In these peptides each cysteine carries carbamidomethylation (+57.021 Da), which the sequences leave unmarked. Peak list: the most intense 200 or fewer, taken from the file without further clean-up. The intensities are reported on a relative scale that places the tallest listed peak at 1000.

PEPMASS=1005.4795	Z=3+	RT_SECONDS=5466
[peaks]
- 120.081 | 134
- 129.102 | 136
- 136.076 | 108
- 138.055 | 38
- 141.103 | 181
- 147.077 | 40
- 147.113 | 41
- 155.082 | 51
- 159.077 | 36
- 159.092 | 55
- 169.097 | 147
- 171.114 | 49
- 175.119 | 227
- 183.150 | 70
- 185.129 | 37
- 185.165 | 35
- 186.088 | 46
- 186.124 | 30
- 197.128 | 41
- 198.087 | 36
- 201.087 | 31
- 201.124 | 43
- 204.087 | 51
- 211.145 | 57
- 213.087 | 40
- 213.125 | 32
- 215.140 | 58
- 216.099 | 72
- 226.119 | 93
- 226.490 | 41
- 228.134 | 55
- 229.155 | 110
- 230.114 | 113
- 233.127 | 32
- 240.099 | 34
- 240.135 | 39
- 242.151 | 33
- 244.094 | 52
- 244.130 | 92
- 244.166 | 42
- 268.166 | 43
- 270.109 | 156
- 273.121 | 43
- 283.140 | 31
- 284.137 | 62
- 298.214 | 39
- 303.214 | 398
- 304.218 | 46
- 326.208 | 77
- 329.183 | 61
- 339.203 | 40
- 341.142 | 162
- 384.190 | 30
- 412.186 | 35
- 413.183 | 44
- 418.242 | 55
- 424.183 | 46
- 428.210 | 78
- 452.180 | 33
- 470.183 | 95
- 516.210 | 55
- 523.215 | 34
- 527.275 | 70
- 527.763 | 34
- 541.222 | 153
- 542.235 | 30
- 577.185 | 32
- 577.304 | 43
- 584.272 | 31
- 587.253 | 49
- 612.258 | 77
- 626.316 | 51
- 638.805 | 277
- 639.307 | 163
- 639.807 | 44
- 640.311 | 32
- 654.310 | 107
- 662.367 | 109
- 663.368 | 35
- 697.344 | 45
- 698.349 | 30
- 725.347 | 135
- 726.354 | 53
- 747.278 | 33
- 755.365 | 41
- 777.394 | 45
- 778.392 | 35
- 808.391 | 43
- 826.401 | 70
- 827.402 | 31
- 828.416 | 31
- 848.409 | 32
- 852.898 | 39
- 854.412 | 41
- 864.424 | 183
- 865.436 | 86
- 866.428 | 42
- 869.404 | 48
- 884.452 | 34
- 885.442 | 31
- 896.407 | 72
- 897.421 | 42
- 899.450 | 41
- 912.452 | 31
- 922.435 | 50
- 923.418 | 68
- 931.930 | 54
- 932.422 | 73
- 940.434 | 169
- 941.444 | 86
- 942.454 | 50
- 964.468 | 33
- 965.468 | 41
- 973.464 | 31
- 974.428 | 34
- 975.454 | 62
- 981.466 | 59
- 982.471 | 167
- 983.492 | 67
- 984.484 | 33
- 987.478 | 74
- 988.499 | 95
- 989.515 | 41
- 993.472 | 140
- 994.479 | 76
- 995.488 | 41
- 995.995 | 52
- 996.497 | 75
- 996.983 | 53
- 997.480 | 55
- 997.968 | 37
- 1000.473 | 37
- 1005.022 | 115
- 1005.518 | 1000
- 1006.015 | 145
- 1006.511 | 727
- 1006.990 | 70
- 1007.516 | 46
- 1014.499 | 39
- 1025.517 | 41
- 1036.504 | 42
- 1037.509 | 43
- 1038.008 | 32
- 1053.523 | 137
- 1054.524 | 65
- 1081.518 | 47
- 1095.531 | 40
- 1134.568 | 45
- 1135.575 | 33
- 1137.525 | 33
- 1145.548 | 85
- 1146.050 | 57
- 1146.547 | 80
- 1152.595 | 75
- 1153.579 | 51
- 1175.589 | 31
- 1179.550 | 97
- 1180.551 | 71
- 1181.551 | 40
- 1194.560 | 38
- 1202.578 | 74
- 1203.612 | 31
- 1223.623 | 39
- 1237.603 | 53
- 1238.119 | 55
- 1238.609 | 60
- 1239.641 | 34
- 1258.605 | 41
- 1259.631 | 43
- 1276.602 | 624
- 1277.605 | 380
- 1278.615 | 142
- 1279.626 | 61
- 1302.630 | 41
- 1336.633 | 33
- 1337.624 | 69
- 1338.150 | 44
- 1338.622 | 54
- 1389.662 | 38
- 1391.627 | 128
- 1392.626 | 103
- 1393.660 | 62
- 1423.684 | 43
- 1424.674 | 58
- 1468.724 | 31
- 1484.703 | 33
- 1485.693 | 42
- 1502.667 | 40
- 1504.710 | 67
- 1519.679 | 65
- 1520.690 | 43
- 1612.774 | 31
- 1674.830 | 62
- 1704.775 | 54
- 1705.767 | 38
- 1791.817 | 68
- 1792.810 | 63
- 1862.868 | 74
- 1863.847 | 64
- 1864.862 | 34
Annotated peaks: 175.119 y1, 303.214 y2, 418.242 y3, 662.367 y5, 777.394 y6, 864.424 y7, 993.472 y8, 1179.550 y9, 1276.602 y10, 638.805 y10++, 1391.627 y11, 1519.679 y12, 1704.775 y14, 852.898 y14++, 1791.817 y15, 896.407 y15++, 931.930 y16++, 981.466 y17++, 1145.548 y20++, 1237.603 y22++, 1337.624 y24++, 1423.684 y26++, 169.097 b2, 226.119 b3, 341.142 b4, 412.186 b5, 541.222 b6, 612.258 b7, 725.347 b8, 826.401 b9, 940.434 b10, 1053.523 b11, 1152.595 b12, 1223.623 b13, 975.454 y8-H2O, 1258.605 y10-H2O, 1502.667 y12-NH3, 523.215 b6-H2O, 808.391 b9-H2O, 922.435 b10-H2O, 923.418 b10-NH3, 1036.504 b11-NH3, 1134.568 b12-H2O, 141.103 a2, 384.190 a5, 584.272 a7, 155.082 int(PG), 159.077 int(AS), 171.114 int(VA), 185.129 int(AI), 186.088 int(GQ), 197.128 int(IT-H2O), 198.087 int(TN-H2O), 201.087 int(AE), 213.087 int(DP), 215.140 int(IT), 216.099 int(TN), 228.134 int(NI), 244.094 int(QD), 244.130 int(DK), 270.109 int(PGD), 273.121 int(SGQ), 329.183 int(ITN), 413.183 int(PWE), 159.092 W immonium, 304.218 y2 13C, 639.307 y10++ 13C, 639.807 y10++ 13C2, 640.311 y10++ 13C3, 663.368 y5 13C, 726.354 b8 13C, 778.392 y6 13C, 827.402 b9 13C, 941.444 b10 13C, 942.454 b10 13C2, 994.479 y8 13C, 995.488 y8 13C2, 1037.509 b11-NH3 13C, 1054.524 b11 13C, 1135.575 b12-H2O 13C, 1146.050 y20++ 13C, 1146.547 y20++ 13C2, 1180.551 y9 13C, 1181.551 y9 13C2, 1277.605 y10 13C, 1278.615 y10 13C2, 1279.626 y10 13C3, 1392.626 y11 13C, 1520.690 y12 13C, 1705.767 y14 13C, 1792.810 y15 13C
Suggested sequence: APGDAEAITNIVASGQQDPWESDMLDKR
Probability: 0.95
Modified residues: none; Chemical formula: C127H200N36O47S; Calculated mass: 3013.4087 Da; Share of listed intensity explained: 52%; Bond coverage: 24 of 27

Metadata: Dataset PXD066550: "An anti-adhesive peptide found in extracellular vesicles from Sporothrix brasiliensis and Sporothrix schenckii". Biological source: Sporothrix sp. The sample was digested using trypsin. The mass spectrometer used was Orbitrap Exploris 480, with HCD as the fragmentation method.